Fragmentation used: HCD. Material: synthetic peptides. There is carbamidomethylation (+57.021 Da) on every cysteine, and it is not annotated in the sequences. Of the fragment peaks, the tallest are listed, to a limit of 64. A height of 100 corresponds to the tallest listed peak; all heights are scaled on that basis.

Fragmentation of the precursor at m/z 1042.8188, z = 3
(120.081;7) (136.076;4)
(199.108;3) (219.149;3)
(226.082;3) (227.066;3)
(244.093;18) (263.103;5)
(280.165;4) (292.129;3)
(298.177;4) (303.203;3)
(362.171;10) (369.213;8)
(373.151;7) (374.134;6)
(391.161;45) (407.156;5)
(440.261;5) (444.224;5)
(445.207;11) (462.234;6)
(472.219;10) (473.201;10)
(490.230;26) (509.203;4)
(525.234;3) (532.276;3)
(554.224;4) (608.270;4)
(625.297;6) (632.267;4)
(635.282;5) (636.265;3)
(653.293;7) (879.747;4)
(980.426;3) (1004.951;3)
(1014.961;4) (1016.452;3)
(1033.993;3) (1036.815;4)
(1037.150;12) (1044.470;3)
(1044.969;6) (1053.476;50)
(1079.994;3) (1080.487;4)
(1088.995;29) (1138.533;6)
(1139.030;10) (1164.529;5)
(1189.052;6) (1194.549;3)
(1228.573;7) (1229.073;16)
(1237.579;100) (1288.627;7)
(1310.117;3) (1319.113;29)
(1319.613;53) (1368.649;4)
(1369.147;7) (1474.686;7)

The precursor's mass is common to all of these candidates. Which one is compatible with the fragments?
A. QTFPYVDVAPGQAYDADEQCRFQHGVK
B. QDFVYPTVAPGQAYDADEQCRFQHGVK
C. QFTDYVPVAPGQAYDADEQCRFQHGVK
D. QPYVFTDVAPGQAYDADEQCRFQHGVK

Option B, QDFVYPTVAPGQAYDADEQCRFQHGVK.

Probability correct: 99%
Peaks accounted for:
- y22^2, 1237.579
- y23^2 isotope, 1319.613
- y18^2, 1053.476
- b3, 391.161
- y23^2, 1319.113
- y19^2, 1088.995
- b4, 490.230
- b2, 244.093
- y22-NH3^2, 1229.073
- parent-NH3^3, 1037.150
- b4-NH3, 473.201
- y20^2 isotope, 1139.030
- b4-H2O, 472.219
- int DFV, 362.171
- int PTVA, 369.213
- y24^2 isotope, 1369.147
- b5, 653.293
- y12, 1474.686
- y22-H2O^2, 1228.573
- y10, 1288.627
- b3-H2O, 373.151
- imm(F), 120.081
- a4, 462.234
- b3-NH3, 374.134
- y18-NH3^2, 1044.969
- a5, 625.297
- y21^2, 1189.052
- y20^2, 1138.533
- int DF, 263.103
- y4, 440.261
- b5-H2O, 635.282
- int PGQAYD, 632.267
- parent-H2O^3, 1036.815
- int PTV-H2O, 280.165
- int PTV, 298.177
- y19-NH3^2, 1080.487
- y24^2, 1368.649
- imm(Y), 136.076
- y3, 303.203
- b2-NH3, 227.066
- int DFVY, 525.234
- y17^2, 1004.951
- y18-H2O^2, 1044.470
- b2-H2O, 226.082
- b5-NH3, 636.265
- y23-H2O^2, 1310.117
- int PT, 199.108
- y19-H2O^2, 1079.994